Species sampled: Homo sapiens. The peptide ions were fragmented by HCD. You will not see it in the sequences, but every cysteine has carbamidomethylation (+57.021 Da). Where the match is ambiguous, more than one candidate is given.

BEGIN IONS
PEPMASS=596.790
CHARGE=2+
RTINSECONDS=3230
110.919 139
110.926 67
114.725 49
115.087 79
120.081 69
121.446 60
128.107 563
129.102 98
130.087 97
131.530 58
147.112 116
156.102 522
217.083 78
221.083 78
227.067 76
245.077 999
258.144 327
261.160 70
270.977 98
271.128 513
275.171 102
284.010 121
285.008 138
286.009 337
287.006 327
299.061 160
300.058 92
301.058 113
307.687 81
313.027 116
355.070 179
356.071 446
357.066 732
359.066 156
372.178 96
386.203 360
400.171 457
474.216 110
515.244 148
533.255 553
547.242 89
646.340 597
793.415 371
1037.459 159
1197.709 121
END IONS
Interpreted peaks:
  120.081 Imm-F
  128.107 a1
  129.102 y1-H2O
  130.087 y1-NH3
  147.112 y1
  156.102 b1
  217.083 internal-DE-CO
  227.067 internal-DE-H2O
  245.077 internal-DE
  258.144 y2-NH3
  261.160 internal-FI
  271.128 b2
  275.171 y2
  372.178 a3
  386.203 y3-H2O
  400.171 b3
  515.244 y4-H2O
  533.255 y4
  547.242 b4
  646.340 y5
  793.415 y6
Likeliest peptide: (ac)-LDEFIEEQK, probability 99%
Molecular formula: C53H81N11O20
Bond coverage: 7 of 8
From protein: Centrosome and spindle pole-associated protein 1 (CSPP1, Q1MSJ5)
Taxon: Homo sapiens